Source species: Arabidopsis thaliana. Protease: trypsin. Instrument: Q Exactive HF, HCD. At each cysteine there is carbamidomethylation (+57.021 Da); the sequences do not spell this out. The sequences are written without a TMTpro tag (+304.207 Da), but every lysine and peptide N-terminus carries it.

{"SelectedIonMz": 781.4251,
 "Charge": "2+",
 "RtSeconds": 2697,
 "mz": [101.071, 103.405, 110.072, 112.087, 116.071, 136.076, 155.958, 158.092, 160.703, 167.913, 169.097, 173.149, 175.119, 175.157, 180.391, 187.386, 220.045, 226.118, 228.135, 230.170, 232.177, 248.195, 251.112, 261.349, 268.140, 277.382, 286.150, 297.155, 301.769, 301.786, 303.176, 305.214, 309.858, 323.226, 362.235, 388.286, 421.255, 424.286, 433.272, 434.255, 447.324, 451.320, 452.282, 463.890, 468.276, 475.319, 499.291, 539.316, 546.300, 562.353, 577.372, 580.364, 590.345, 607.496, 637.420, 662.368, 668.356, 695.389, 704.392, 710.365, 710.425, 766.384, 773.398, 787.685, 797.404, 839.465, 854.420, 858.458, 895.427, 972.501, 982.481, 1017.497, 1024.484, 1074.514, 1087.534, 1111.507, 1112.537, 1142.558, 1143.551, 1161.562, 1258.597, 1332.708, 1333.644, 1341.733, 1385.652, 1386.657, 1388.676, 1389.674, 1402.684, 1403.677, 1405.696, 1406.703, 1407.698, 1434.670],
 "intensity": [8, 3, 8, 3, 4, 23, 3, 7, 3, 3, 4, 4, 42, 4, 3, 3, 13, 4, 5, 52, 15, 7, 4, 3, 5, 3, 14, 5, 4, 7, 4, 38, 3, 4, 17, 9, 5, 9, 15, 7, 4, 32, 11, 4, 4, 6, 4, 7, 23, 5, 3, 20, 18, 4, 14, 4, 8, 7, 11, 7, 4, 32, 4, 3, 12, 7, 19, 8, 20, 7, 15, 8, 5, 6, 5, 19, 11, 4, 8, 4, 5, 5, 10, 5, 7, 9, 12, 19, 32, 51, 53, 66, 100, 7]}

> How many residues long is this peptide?
Peptide length = 8 residues.

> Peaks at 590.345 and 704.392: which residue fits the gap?
The peaks are 114.047 apart, matching asparagine (N) with residue mass 114.043.

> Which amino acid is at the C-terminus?
Lysine, K.

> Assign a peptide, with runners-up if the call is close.
GLDNYN(deam)EK (confidence 0.99)

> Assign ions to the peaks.
305.214 = cleaved tag, 451.320 = y_1, 136.076 = imm Y, 580.364 = y_2, 1111.507 = b_7, 590.345 = b_3, 362.235 = b_1, 982.481 = b_6, 704.392 = b_4, 858.458 = y_4, 972.501 = y_5, 695.389 = y_3, 475.319 = b_2, 562.353 = a_3, 1087.534 = y_6, 447.324 = a_2

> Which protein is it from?
AT4g30010/F6G3_40 (At4g30010, Q9SZV4), residues 38 to 45.